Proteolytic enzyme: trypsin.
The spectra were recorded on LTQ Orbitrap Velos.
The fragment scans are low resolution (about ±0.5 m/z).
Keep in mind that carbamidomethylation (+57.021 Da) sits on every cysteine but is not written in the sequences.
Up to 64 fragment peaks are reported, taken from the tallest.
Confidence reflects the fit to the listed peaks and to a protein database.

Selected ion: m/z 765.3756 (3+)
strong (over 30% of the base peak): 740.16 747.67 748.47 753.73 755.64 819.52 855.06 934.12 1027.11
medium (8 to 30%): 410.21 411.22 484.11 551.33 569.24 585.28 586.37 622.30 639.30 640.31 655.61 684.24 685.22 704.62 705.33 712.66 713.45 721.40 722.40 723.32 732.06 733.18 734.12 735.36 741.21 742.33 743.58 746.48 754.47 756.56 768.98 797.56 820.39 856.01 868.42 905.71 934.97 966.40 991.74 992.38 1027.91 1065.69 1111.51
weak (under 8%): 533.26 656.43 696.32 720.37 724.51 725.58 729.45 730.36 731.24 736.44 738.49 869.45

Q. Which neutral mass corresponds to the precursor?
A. Result 2293.105 Da; calc: (m/z − 1.00728) × 3.

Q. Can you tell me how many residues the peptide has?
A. 22 residues long.

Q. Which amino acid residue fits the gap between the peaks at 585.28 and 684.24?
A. A gap of 98.96 fits valine (V), residue mass 99.07.

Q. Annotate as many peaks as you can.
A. 484.11 -> y4; 585.28 -> y5 +T; 684.24 -> y6 +V; 868.42 -> y8 +AL; 1111.51 -> y10 +NE; 720.37 -> y13++ +EAQ; 768.98 -> y14++ +P; 819.52 -> y15++ +T; 855.06 -> y16++ +A; 934.12 -> y18++ +GT; 991.74 -> y19++ +D; 1027.11 -> y20++ +A; 410.21 -> b4-H2O; 569.24 -> b6-NH3; 639.30 -> b7-H2O; 966.40 -> b10-H2O; 740.16 -> b15-H2O++ or b8-H2O; 905.71 -> y17++ or b18++; 586.37 -> y5 M+1; 869.45 -> y8 M+1

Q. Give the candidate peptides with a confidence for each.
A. QLADGTATPEAQNEALVTHAEK - almost certain

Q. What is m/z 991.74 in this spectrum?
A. For m/z 991.74, the assignment is y19++: the last 19 residues (DGTATPEAQNEALVTHAEK), charge 2+.

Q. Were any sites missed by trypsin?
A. Zero.

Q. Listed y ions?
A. y4, y5, y6, y8, y10, y13, y14, y15, y16, y18, y19 and y20.